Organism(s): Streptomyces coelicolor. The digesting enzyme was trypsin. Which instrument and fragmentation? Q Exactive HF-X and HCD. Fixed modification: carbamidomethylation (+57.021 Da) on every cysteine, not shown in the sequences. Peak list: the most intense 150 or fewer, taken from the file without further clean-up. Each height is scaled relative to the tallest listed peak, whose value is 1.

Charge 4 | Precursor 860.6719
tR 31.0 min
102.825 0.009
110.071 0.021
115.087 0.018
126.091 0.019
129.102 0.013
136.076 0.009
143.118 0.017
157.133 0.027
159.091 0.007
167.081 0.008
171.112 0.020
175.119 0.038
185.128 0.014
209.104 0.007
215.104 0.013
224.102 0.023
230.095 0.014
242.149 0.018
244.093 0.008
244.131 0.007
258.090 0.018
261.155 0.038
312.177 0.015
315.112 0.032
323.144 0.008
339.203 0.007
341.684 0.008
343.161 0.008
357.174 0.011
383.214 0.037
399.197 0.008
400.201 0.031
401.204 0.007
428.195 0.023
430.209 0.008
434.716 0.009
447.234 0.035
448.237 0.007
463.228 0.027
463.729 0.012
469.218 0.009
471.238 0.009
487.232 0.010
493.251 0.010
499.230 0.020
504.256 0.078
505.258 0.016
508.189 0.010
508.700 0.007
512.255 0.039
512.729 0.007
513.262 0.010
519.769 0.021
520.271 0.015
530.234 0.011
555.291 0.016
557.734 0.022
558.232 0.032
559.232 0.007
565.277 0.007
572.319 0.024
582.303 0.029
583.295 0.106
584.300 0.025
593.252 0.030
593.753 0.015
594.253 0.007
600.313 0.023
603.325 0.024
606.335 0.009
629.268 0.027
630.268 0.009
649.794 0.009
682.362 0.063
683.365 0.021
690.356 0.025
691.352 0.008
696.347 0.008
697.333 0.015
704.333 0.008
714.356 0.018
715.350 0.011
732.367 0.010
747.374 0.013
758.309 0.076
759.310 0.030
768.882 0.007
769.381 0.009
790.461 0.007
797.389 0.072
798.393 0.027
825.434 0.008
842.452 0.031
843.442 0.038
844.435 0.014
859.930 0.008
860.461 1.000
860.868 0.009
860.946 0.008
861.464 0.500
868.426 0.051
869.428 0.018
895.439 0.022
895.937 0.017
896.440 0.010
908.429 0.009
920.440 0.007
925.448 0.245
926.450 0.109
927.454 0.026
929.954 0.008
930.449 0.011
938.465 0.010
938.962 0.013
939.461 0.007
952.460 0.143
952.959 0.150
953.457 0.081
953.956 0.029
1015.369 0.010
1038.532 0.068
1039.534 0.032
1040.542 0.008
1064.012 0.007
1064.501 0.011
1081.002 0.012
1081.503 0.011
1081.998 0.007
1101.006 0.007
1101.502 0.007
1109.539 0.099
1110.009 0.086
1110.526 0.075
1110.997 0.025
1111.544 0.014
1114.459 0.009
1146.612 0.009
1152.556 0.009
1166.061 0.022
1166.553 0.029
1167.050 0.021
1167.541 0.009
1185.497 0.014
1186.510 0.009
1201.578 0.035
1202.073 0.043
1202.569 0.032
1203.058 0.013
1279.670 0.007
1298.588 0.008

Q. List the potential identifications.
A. AAYDHAEPCVAIIK[Acetyl]HANPCGIAIGADVAEAHR, confident, 99%

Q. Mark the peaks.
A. y9 (925.448); b17(2+) isotope (952.959); b17(2+) (952.460); y9 isotope (926.450); y5 (583.295); b17(2+) 2nd isotope (953.457); b7 (758.309); y7 (797.389); y10 (1038.532); y6 (682.362); y8 (868.426); b22(2+) isotope (1202.073); y4 (512.255); y1 (175.119); y3 (383.214); b22(2+) (1201.578); b5 (558.232); y10 isotope (1039.534); b22(2+) 2nd isotope (1202.569); int PCG (315.112); b7 isotope (759.310); b11(2+) (593.252); b21(2+) isotope (1166.553); b17(2+) 3rd isotope (953.956); int AI-28 (157.133); b6 (629.268); y9(2+) (463.228); y7 isotope (798.393); y9 2nd isotope (927.454); y5 isotope (584.300); int PCVA (428.195); b21(2+) (1166.061); b10(2+) (557.734); b16(2+) (895.439); y6 isotope (683.365); immonium H (110.071); y10(2+) (519.769); b21(2+) 2nd isotope (1167.050); int VA (171.112); int PCGIA (499.230); immonium K(ac)-17 (126.091); int PC (258.090); y8 isotope (869.428); int GIA (242.149); a2 (115.087); b16(2+) isotope (895.937); immonium K(ac) (143.118); y11(2+) (555.291); b11(2+) isotope (593.753); b13-18(2+) (697.333); y2 (312.177); y10(2+) isotope (520.271); b11 (1185.497); int AI (185.128); int PC-28 (230.095); int DV (215.104); b19(2+) (1081.002); y9(2+) isotope (463.729); b19(2+) isotope (1081.503); y18(2+) isotope (930.449); a5 (530.234); int IGAD (357.174); b16(2+) 2nd isotope (896.440); int K[Acetyl]HAN (493.251); y4 isotope (513.262); b10 (1114.459); b11 isotope (1186.510); b12(2+) (649.794); immonium Y (136.076); y9-17 (908.429); y8(2+) (434.716); b6 isotope (630.268); y15(2+) isotope (769.381); int GADV (343.161); y7(2+) (399.197); int HAN (323.144); y6(2+) (341.684); int GAD (244.093); y10 2nd isotope (1040.542); b12 (1298.588); y18(2+) (929.954); y15(2+) (768.882); b19(2+) 2nd isotope (1081.998); b20-17(2+) isotope (1101.502); b11(2+) 2nd isotope (594.253); b5 isotope (559.232); y13 (1279.670); b20-17(2+) (1101.006); int HA (209.104)

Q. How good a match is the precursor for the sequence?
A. Calculated m/z 860.6713 implies an error of +0.7 ppm.

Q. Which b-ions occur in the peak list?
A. b5, b6, b7, b10, b11, b12, b16, b17, b19, b21 and b22.

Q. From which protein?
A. Bifunctional purine biosynthesis protein PurH (purH, Q9KY50), residues 270 to 301.